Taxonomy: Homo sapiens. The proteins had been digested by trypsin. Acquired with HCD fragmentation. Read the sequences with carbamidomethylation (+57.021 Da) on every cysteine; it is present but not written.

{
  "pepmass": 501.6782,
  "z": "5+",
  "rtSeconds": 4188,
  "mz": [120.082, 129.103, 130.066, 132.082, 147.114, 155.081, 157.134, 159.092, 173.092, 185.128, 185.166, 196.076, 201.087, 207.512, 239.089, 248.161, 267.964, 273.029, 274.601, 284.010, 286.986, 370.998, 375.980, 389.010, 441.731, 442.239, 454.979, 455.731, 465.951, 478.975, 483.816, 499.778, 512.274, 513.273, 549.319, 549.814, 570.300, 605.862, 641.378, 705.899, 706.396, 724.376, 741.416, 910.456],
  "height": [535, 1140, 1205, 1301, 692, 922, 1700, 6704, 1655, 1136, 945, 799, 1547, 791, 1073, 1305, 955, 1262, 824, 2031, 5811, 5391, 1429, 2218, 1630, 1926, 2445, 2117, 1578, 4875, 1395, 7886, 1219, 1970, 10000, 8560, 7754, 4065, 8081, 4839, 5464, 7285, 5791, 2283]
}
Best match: GRLEGGPGWLAEAIVTWRGHLTK [0.99]
Modifications: none | Elemental formula: C114H178N34O30 | Mass error: +3.9 ppm | From protein: Decapping and exoribonuclease protein (DXO, O77932) | Location: 115-137 | Organism: Homo sapiens | Measured neutral mass: 2503.355 Da | Residues the ladder does not order: G1-G5, P7-G8, T16-L21
Assigned peaks: y1+ 147.114 | y2+ 248.161 | y8++ 499.778 | y9++ 549.319 | y10++ 605.862 | y11++ 641.378 | y12++ 705.899 | y13++ 741.416 | b5+ 513.273 | b6+ 570.300 | b8+ 724.376 | b9+ 910.456 | b9++ 455.731 | b10++ 512.274 | y1-H2O+ 129.103 | int. GP 155.081 | int. LA-CO 157.134 | int. AE-CO 173.092 | int. LA 185.128 | int. AE 201.087 | imm(W) 159.092 | y12++ 13C 706.396